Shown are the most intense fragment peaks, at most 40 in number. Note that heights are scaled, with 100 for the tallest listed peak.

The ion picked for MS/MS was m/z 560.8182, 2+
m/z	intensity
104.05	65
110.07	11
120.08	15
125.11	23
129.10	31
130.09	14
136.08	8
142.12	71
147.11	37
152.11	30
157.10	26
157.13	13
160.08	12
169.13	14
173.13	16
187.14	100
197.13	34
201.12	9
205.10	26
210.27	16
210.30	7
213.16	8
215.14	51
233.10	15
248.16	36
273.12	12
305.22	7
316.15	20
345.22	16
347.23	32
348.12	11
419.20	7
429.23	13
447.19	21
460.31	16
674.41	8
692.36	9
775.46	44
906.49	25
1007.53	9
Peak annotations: 147.11 [y1+ +K], 248.16 [y2+ +T], 347.23 [y3+ +V], 460.31 [y4+ +I], 674.41 [y6+ +DV], 775.46 [y7+ +T], 906.49 [y8+ +M], 1007.53 [y9+ +T], 215.14 [b2+ +LT], 129.10 [y1-H2O+], 130.09 [y1-NH3+], 197.13 [b2-H2O+], 187.14 [a2+], 173.13 [internal VT-CO], 201.12 [internal VT], 205.10 [internal TM-CO], 213.16 [internal VI], 233.10 [internal TM], 316.15 [internal TDV], 348.12 [internal MTD], 429.23 [internal TDVI], 447.19 [internal MTDV], 104.05 [immonium M]
Sequence: LTMTDVIVTK
Probability correct: 99%
Modified residues: none
Taxon: Cupriavidus necator
Order taken from the database: D5-V6

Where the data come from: The sample is from Cupriavidus necator H16. Sample conditions: strain: Re2058/pCB113 (derived from H16); material: promoter pull-down eluate from crude protein extract; medium: mineral salts medium with canola oil and urea; treatment: promoter DNA pull-down. For digestion, trypsin was used. The peptides were measured on Q Exactive HF. Fragments with a clear isotope pattern were recalculated as singly charged ions.